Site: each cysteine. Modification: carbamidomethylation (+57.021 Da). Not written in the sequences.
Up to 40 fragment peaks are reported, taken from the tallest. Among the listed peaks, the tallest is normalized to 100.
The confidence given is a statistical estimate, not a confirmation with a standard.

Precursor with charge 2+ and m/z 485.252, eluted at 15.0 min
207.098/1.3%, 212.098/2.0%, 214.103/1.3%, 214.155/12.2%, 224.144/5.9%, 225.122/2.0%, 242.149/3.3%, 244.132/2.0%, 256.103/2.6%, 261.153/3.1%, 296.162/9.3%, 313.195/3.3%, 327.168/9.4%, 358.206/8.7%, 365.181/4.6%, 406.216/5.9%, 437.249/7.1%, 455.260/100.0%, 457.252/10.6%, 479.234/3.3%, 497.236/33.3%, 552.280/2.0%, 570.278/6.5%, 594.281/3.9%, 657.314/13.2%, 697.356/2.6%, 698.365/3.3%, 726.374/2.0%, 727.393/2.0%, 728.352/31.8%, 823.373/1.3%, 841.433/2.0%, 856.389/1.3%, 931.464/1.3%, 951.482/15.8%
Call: QIASDPPNK, probability 99%
Modified residues: none | Calculated monoisotopic mass: 968.4927 Da | Bond coverage: 7 of 8 | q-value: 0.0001 | Measured neutral mass: 968.489 Da | Residues the ladder does not order: N8-K9
Peak annotations: 214.155 = a2, 225.122 = b2-NH3, 242.149 = b2, 244.132 = y2-NH3, 261.153 = y2, 296.162 = b3-NH3, 358.206 = y3, 437.249 = y4-H2O, 455.260 = y4, 497.236 = b5-H2O, 552.280 = y5-H2O, 570.278 = y5, 594.281 = b6-H2O, 657.314 = y6, 728.352 = y7, 841.433 = y8

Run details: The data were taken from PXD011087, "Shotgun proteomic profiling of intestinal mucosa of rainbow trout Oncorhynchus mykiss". Biological source: Oncorhynchus mykiss. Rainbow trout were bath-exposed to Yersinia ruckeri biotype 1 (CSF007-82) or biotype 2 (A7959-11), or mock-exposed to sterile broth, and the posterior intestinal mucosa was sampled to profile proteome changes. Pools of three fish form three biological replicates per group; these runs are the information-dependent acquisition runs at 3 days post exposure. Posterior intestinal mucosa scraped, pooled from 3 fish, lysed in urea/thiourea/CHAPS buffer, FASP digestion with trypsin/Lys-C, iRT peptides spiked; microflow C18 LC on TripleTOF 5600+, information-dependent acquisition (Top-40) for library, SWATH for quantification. The sample: material: posterior intestinal mucosa; treatment: mock exposure (sterile tryptic soya broth); time: 3 days post exposure; extract: FASP tryptic digest. Peptides were generated by digestion with trypsin. Data acquired on TripleTOF 5600.